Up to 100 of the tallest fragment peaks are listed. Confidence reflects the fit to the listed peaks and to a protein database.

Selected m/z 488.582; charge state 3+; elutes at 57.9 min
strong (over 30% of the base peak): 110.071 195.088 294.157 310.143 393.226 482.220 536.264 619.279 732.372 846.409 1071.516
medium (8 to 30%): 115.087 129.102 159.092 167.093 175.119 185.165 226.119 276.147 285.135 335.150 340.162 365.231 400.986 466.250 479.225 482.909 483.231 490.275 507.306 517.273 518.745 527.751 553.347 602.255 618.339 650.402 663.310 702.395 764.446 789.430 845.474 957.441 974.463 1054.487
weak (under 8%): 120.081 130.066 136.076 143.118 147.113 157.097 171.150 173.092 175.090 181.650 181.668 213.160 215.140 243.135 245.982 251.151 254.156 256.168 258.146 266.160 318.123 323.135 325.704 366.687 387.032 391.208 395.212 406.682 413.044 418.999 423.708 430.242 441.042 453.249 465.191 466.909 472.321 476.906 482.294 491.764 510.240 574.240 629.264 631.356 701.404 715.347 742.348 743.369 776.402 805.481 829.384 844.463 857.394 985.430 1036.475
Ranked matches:
* HGVVPQNLHFC[Carbamidomethyl]R [0.99]
Modified residues: carbamidomethylation on C11
Molecular formula: C64H98N22O16S
Theoretical neutral mass: 1462.7252 Da
Share of listed intensity explained: 71%
Bonds covered: 10 of 11
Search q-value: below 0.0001
Neutral mass: 1462.724 Da
Order not fixed by the main ion series: H1-G2
Annotated peaks:
imm. H	110.071
imm. F	120.081
GV-CO internal	129.102
GV internal	157.097
a2	167.093
y1	175.119
b2	195.088
PQ internal	226.119
LH internal	251.151
GVV internal	256.168
a3	266.160
b3-H2O	276.147
HF internal	285.135
b3	294.157
y4 2+	310.143
y2-NH3	318.123
y2	335.150
PQN internal	340.162
a4	365.231
b4	393.226
y6 2+	423.708
PQNL internal	453.249
y3-NH3	465.191
y7-NH3 2+	479.225
y3	482.220
prec-NH3 3+	482.909
b5	490.275
b9 2+	491.764
y8-NH3 2+	527.751
y8 2+	536.264
y4-NH3	602.255
b6	618.339
y4	619.279
b7-NH3	715.347
b7	732.372
y6-NH3	829.384
b8	845.474
y6	846.409
y7-NH3	957.441
y7	974.463
y8-NH3	1054.487
y8	1071.516

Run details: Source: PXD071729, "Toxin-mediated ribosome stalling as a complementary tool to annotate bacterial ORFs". Sample origin: Mycobacterium tuberculosis H37Rv. Proteolysis: trypsin. The instrument in this experiment was Orbitrap Eclipse.